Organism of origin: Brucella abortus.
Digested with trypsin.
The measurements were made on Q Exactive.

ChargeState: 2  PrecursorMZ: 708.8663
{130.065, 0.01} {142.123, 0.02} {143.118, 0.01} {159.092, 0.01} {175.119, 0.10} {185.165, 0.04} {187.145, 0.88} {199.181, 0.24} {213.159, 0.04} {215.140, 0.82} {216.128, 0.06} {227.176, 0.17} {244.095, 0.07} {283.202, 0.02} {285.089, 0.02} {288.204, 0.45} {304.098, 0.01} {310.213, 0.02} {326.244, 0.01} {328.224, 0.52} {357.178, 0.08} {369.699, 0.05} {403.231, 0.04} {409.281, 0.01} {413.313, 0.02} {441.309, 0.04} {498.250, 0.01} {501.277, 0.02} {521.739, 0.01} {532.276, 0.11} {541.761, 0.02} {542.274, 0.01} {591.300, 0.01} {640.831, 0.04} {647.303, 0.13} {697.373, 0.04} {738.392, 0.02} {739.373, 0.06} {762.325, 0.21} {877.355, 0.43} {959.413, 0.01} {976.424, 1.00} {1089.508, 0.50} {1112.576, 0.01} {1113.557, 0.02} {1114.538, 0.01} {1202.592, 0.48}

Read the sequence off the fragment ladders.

The precursor at m/z 708.8663 with charge 2+ has a neutral mass of 1415.718 Da.

With water plus a proton (19.018) as the starting point, the y ladder from the C-terminus reads:
y1 175.119: +156.101 = R
y2 288.204: +113.085 = L/I
y3 403.231: +115.027 = D
y4 532.276: +129.045 = E
y5 647.303: +115.027 = D
y6 762.325: +115.022 = D
y7 877.355: +115.030 = D
y8 976.424: +99.069 = V
y9 1089.508: +113.084 = L/I
y10 1202.592: +113.084 = L/I
From the last y ion up to MH+: 214.13 = maybe L/I + T; order not shown

b ladder, starting at 1.007 for a proton, read from the N-terminus:
b2 215.140: +214.133 = maybe L/I + T; order not shown
b3 328.224: +113.084 = L/I
b4 441.309: +113.085 = L/I

What the steps support is <214.133>LLVDDDEDLR; they leave the rest open. I and L are not distinguished.

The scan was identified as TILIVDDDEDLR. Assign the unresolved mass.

- TI: calculated 214.132, observed 214.133
Total: 1415.714 Da calculated, 1415.718 Da from the precursor.

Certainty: very strong
Peaks accounted for:
976.424 y8
187.145 a2
215.140 b2
328.224 b3
1089.508 y9
1202.592 y10
288.204 y2
877.355 y7
199.181 internal-IL-CO
762.325 y6
227.176 internal-IL
647.303 y5
532.276 y4
175.119 y1
403.231 y3
441.309 b4
185.165 internal-IV-CO
213.159 internal-IV
413.313 a4
310.213 b3-H2O
326.244 internal-LIV